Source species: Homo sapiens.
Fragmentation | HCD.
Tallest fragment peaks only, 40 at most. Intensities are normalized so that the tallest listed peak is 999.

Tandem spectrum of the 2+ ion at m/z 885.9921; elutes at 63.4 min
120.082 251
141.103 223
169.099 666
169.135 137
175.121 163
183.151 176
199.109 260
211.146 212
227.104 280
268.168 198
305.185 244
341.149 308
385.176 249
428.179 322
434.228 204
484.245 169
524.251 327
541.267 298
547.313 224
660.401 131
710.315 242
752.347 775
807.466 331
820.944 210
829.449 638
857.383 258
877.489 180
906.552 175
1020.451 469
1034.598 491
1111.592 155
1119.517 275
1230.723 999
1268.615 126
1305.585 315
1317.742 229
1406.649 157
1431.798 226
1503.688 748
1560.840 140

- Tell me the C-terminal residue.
  Lysine (K).

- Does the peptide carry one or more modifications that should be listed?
  No reportable modification.

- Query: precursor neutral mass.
  Evaluating 2 × (m/z − 1.00728) gives 1769.970 Da.

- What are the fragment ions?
  1230.723 y(12) | 829.449 y(16)(2+) | 1034.598 y(10) | 807.466 y(7) | 428.179 int PENS | 341.149 int PEN | 541.267 b(5) | 227.104 int PE | 199.109 int PE-CO | 120.082 F immonium | 305.185 y(3) | 1317.742 y(13) | 1431.798 y(14) | 547.313 y(5) | 211.146 b(2) | 820.944 y(16)-NH3(2+) | 434.228 y(4) | 183.151 a(2) | 1111.592 b(11) | 1560.840 y(15) | 660.401 y(6)

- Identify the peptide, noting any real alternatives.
  IPENSPVGAVFLLESAK
Estimated confidence: 99%

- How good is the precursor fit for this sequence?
  The error is +7.5 ppm, given a calculated m/z of 885.9855.